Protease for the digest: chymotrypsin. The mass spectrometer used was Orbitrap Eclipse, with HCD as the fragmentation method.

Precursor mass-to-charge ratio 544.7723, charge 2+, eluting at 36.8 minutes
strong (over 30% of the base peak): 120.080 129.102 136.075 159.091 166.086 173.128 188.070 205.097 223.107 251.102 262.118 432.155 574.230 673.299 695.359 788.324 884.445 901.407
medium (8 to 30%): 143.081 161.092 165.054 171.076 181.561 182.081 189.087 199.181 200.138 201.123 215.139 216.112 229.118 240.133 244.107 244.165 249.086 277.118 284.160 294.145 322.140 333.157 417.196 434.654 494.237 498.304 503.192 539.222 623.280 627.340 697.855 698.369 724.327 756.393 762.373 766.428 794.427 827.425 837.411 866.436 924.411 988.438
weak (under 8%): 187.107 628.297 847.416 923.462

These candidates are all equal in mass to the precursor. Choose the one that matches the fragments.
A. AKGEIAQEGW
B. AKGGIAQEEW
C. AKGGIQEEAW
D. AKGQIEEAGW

The answer is D. In terms of matched b and y ions, the counts are 5 for A, 4 for B, 3 for C and 9 for D.

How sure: very high, 99%
Peak labels:
ion	m/z
y1	205.10
y2	262.12
y3	333.16
b2	200.14
b5	498.30
b6	627.34
b7	756.39
b8	827.43
b9	884.45
y2-18	244.11
b3-17	240.13
b9-18	866.44
Imm-W	159.09